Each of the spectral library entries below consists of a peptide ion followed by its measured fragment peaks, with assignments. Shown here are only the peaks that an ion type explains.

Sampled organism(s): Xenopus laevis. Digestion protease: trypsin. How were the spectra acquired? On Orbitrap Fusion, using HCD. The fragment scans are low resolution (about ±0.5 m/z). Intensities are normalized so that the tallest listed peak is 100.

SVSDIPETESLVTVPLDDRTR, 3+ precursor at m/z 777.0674
159.0	26	a2
175.2	6	y1
187.0	13	b2
389.3	13	b4
390.3	4	b4 isotope
432.2	4	y3
547.3	6	y4
586.2	4	y10++
610.0	8	y16+++
645.3	5	y5-NH3
801.5	13	y14++
866.2	6	y15++
905.8	9	y16-H2O++ or y16-NH3++
914.6	100	y16++
971.2	13	y17++
1045.6	4	b10
1055.6	5	y9-NH3
1072.2	30	y19++
1153.6	5	y10-H2O
1257.8	3	b12
Match confidence: 99%

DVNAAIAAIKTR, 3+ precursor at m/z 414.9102
157.0	20	y1-H2O
175.1	20	y1
187.0	100	a2
215.1	12	b2
330.0	12	y6++
386.7	8	y7++
404.2	12	y3
457.9	8	y9++
517.2	12	y4
588.3	26	y5
589.3	10	y5 isotope
659.3	52	y6
660.3	17	y6 isotope
772.4	18	y7
773.4	10	y7 isotope
843.4	12	y8
844.5	7	y8 isotope
Match confidence: 99%

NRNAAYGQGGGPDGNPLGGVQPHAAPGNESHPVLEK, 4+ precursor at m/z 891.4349
129.1	5	y1-H2O
136.1	11	imm. Y
147.1	7	y1
271.2	6	b2
357.2	7	a3
389.3	8	y3
456.2	18	b4
499.3	10	a5
527.2	27	b5
585.3	36	y5
674.9	17	y13++
690.3	29	b6
712.2	28	y21+++
747.5	15	b7
792.0	18	y15++
875.5	24	b8
932.4	12	b9
962.6	39	y19++
1046.5	23	b11
1067.8	100	y21++
1124.5	7	y22++
1134.5	7	b24-H2O++
1153.4	16	y23++
1206.7	33	y11
1207.6	22	y11 isotope
1259.5	15	y25++ or y12-H2O
1277.7	16	y12
1278.7	17	y26-H2O++
1315.6	12	b14
1316.6	7	b14 isotope
1348.6	10	y13
1429.7	18	b15
1430.8	13	b15 isotope
1485.7	4	y14
1582.8	4	y15
Match confidence: 99%

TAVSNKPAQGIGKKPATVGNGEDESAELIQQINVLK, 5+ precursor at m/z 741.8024
129.1	37	y1-H2O
145.0	47	a2
147.1	41	y1
173.1	82	b2
242.1	27	y2-H2O
260.1	43	y2
272.1	29	b3
455.2	16	b5-H2O or y4-H2O
473.3	44	y4
586.3	58	y5
587.3	19	y5 isotope
599.8	29	y10++
601.4	18	b6
696.3	31	y6-H2O
714.3	47	y6
784.1	55	b24+++
813.4	52	b25+++
825.4	91	b17++ or y7-NH3
842.4	100	y7
875.3	52	b18++
880.0	80	b27+++
955.5	53	y8
956.5	36	y8 isotope
1068.7	24	y9
1111.2	34	b23++
1124.4	14	b12
1175.7	22	b24++
1246.1	10	b26-NH3++ or b26-H2O++
1254.8	18	b26++
1319.6	35	y25++ or b27++
1376.0	14	b28++ or y26++
1432.4	8	b29++
1599.9	3	y14
1806.1	2	b19
Match confidence: 99%